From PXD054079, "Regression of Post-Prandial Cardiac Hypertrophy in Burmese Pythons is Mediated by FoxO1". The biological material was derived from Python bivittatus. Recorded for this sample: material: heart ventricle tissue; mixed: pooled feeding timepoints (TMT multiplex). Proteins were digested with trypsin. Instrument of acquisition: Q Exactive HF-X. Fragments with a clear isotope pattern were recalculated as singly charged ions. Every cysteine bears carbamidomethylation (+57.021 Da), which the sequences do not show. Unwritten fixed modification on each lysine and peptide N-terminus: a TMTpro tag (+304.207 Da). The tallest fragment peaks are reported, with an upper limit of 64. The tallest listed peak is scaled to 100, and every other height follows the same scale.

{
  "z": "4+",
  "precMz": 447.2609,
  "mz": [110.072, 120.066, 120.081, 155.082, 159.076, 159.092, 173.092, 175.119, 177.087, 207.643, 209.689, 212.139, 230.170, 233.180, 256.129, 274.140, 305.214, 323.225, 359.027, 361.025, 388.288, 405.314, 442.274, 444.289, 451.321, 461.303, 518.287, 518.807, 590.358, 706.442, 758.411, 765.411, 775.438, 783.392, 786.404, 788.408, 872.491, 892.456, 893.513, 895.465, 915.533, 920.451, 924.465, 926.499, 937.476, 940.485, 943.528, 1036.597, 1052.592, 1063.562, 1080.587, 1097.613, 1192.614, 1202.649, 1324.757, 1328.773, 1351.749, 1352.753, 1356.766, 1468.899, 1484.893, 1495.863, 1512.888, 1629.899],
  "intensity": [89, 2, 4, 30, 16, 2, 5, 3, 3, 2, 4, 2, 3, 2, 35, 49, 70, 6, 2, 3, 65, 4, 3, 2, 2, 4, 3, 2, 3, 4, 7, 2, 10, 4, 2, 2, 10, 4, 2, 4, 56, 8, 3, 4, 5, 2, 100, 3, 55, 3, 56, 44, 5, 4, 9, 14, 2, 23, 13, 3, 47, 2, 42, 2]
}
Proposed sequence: REQGPAHKPGT
Estimated probability: 99%
Calculated monoisotopic mass: 1785.0143 Da
Mass error: +0.1 ppm
Species: Python bivittatus
Fragment annotation: 110.07 is imm H, 120.07 is y1, 155.08 is internal-GP, 159.08 is y2-H2O, 177.09 is y2, 256.13 is y3-H2O, 274.14 is y3, 305.21 is intact tag, 590.36 is b2, 706.44 is y4, 758.41 is b4-NH3, 775.44 is b4, 872.49 is b5, 893.51 is prec++, 915.53 is a6, 926.50 is b6-NH3, 943.53 is b6, 1052.59 is a7, 1063.56 is b7-NH3, 1080.59 is b7, 1484.89 is a8, 1495.86 is b8-NH3, 1512.89 is b8